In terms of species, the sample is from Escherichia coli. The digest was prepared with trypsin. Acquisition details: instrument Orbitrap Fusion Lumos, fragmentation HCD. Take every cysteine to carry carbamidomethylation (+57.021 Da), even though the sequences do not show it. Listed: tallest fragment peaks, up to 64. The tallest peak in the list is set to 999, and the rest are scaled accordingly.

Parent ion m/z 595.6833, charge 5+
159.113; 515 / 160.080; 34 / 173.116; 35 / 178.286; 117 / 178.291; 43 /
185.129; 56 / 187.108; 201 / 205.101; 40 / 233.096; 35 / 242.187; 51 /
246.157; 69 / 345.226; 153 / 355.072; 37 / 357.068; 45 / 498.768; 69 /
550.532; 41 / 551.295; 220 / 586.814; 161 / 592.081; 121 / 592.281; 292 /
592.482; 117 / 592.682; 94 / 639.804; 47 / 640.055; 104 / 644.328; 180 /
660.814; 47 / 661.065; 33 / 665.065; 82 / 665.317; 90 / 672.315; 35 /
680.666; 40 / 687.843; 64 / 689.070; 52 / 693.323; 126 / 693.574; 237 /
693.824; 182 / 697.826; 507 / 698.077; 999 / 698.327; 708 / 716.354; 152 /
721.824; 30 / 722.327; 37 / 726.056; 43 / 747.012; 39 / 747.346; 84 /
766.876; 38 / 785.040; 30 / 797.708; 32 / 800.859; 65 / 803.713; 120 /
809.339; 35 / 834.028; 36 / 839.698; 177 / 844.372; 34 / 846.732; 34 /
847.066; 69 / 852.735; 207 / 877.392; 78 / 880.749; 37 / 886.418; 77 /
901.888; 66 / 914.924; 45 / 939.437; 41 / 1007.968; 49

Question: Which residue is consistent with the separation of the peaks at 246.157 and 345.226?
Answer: The separation is 99.069, consistent with valine (V) at residue mass 99.068.

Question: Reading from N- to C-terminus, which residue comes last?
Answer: Arginine, symbol R.

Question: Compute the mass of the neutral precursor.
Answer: Evaluating 5 × (m/z − 1.00728) gives 2973.380 Da.

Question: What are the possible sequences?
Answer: SVMTFGISHHTDETGSDAWREDGLVAR
Assignment confidence: 0.99
Next best: n/a

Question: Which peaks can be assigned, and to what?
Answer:
159.11,a2
173.12,y3^2
187.11,b2
205.10,internal-MT-28
233.10,internal-MT
246.16,y2
345.23,y3
551.30,y9^2
586.81,y10^2
592.08,parent-18^5
592.28,parent-17^5
592.48,parent-17^5 isotope
592.68,parent-17^5 2nd isotope
644.33,y11^2
672.32,y18^3
687.84,y12^2
716.35,y13^2
721.82,b13^2
722.33,b13^2 isotope
747.01,y20^3
747.35,y20^3 isotope
766.88,y14^2
800.86,b15^2
803.71,y22^3
839.70,b23^3
844.37,b16^2
852.74,y23^3
877.39,b24^3
886.42,y24^3
901.89,b17^2
939.44,y17^2
1007.97,y18^2

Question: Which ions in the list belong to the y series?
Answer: y2, y3, y9, y10, y11, y12, y13, y14, y17, y18, y20, y22, y23 and y24.